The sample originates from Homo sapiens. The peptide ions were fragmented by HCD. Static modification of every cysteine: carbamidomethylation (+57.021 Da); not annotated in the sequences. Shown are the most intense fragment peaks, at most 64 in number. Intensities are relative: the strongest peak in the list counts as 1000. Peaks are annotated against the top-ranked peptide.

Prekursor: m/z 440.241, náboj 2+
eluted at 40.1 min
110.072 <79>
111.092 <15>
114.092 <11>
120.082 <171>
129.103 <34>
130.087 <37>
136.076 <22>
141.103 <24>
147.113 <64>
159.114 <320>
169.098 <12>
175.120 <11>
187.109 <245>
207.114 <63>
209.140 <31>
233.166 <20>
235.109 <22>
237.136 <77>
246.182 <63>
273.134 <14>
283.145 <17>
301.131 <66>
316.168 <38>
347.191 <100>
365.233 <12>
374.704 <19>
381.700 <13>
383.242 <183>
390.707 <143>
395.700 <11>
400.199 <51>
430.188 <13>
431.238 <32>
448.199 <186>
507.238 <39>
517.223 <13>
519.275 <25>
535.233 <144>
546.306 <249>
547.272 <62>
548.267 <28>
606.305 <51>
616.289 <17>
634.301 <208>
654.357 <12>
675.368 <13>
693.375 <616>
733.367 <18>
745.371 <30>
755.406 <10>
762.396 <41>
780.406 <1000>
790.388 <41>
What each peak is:
m/z 110.072: imm. H
m/z 120.082: imm. F
m/z 129.103: y1-H2O
m/z 130.087: y1-NH3
m/z 136.076: imm. Y
m/z 147.113: y1
m/z 159.114: a2
m/z 169.098: b2-H2O
m/z 187.109: b2
m/z 207.114: SF-CO internal
m/z 209.140: HV-CO internal
m/z 235.109: SF internal
m/z 237.136: HV internal
m/z 246.182: y2
m/z 273.134: YH-CO internal
m/z 301.131: YH internal
m/z 316.168: b3-H2O
m/z 347.191: y5++
m/z 365.233: y3-H2O
m/z 381.700: y6-H2O++
m/z 383.242: y3
m/z 390.707: y6++
m/z 400.199: YHV internal
m/z 431.238: parent-H2O++
m/z 448.199: FYH internal
m/z 535.233: SFYH internal
m/z 546.306: y4
m/z 547.272: FYHV internal
m/z 606.305: a5
m/z 616.289: b5-H2O
m/z 634.301: b5
m/z 693.375: y5
m/z 733.367: b6
m/z 762.396: y6-H2O
m/z 780.406: y6
Putative IDs:
1) VSFYHVK (confidence 99%)
PTMs: none; Calculated monoisotopic mass: 878.4650 Da; Order taken from the database: none